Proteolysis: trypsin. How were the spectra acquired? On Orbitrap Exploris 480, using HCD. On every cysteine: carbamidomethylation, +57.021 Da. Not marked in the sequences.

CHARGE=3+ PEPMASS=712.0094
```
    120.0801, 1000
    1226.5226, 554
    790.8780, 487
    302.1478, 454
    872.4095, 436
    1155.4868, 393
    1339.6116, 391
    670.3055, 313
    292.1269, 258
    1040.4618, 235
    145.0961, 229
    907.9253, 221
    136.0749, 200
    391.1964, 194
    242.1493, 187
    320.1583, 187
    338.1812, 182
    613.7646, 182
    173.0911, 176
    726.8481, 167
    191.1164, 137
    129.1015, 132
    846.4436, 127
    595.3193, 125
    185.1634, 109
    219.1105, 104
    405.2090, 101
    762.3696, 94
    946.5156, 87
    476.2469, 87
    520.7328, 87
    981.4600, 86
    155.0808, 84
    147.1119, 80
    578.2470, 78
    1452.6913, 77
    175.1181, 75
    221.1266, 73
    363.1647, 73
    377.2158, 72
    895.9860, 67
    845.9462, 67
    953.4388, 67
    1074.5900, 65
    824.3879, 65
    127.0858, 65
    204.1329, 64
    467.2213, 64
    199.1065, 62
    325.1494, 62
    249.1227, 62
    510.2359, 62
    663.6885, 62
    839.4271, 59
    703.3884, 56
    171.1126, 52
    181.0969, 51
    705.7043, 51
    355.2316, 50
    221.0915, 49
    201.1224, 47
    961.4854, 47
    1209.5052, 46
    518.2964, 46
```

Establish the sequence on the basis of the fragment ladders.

Precursor record: m/z 712.0094 | charge 3+ | neutral mass 2133.006 Da.

y series read C-terminus first; origin at water plus a proton (19.018):
y1 175.1181: +156.1003 = R
y2 338.1812: +163.0631 = Y
y3 467.2213: +129.0401 = E
y4 595.3193: +128.0980 = K
y6 824.3879: +229.0686 = a gap that fits D + N (order open)
y7 953.4388: +129.0509 = E
y8 1040.4618: +87.0230 = S
y9 1155.4868: +115.0250 = D
y10 1226.5226: +71.0358 = A
y11 1339.6116: +113.0890 = L/I
y12 1452.6913: +113.0797 = L/I
The last y ion falls 681.32 short of MH+, which corresponds to a gap, left open

b series, read from the N-terminus, starting from a proton (1.007):
b2 173.0911: +172.0838 = a gap that fits A + T (order open)
b3 320.1583: +147.0672 = F
b4 391.1964: +71.0381 = A

The complement of y 1452.6913 lies 291.13 from b 391.1964: a gap that fits Q + Y (order open)

Sequence with mass gaps: [172.0838]FA[291.13]LLADSE[229.0686]KEYR. Read L as L or I.

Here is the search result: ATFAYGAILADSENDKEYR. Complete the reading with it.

AT accounts for the 172.0838 gap (calc. 172.085).
YGA accounts for the 291.13 gap (calc. 291.122).
ND accounts for the 229.0686 gap (calc. 229.070).
The peptide's calculated mass is 2133.001 Da.

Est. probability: 99%
Peak assignments: 175.1181 (y1+); 338.1812 (y2+); 467.2213 (y3+); 595.3193 (y4+); 824.3879 (y6+); 953.4388 (y7+); 1040.4618 (y8+); 520.7328 (y8++); 1155.4868 (y9+); 578.2470 (y9++); 1226.5226 (y10+); 613.7646 (y10++); 1339.6116 (y11+); 670.3055 (y11++); 1452.6913 (y12+); 726.8481 (y12++); 762.3696 (y13++); 790.8780 (y14++); 872.4095 (y15++); 907.9253 (y16++); 981.4600 (y17++); 173.0911 (b2+); 320.1583 (b3+); 391.1964 (b4+); 1209.5052 (y10-NH3+); 155.0808 (b2-H2O+); 302.1478 (b3-H2O+); 145.0961 (a2+); 191.1164 (internal FA-CO); 219.1105 (internal FA); 221.0915 (internal YG); 221.1266 (internal TF-CO); 242.1493 (internal GAI); 249.1227 (internal TF); 292.1269 (internal AYG); 355.2316 (internal GAIL); 363.1647 (internal AYGA); 405.2090 (internal YGAI); 120.0801 (imm F); 136.0749 (imm Y)